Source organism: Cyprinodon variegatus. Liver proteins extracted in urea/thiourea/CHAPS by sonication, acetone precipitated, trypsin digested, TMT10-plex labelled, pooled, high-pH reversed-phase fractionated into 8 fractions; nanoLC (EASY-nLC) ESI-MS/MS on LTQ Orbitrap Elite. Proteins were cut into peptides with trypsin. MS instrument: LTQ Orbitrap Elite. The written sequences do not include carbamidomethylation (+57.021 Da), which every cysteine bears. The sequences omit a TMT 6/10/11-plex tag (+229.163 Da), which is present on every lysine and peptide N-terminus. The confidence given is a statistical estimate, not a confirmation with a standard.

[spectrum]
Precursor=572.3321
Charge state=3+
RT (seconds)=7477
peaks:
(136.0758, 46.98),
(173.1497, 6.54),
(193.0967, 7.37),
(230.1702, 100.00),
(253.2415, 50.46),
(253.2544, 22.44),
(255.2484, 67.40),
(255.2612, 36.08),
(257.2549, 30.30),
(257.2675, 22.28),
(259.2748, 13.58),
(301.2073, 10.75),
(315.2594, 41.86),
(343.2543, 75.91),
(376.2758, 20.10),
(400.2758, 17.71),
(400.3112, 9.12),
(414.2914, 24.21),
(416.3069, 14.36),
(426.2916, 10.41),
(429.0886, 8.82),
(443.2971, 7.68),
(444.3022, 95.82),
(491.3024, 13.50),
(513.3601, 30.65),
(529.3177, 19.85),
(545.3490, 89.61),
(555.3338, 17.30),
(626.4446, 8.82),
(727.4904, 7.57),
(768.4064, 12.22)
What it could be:
#1 ALVLTGYGGYDK 0.99
Modified residues: only the fixed ones
Formula: C74[13C]8H129N15[15N]2O22
Monoisotopic mass: 1713.9707 Da
Error: +2.2 ppm
Share of listed intensity explained: 29%
Bond coverage: 8 of 11
Explained peaks:
m/z 136.0758: Imm-Y
m/z 230.1702: cleaved tag
m/z 301.2073: b(1)
m/z 376.2758: y(1)
m/z 414.2914: b(2)
m/z 491.3024: y(2)
m/z 513.3601: b(3)
m/z 626.4446: b(4)
m/z 727.4904: b(5)
m/z 768.4064: y(5)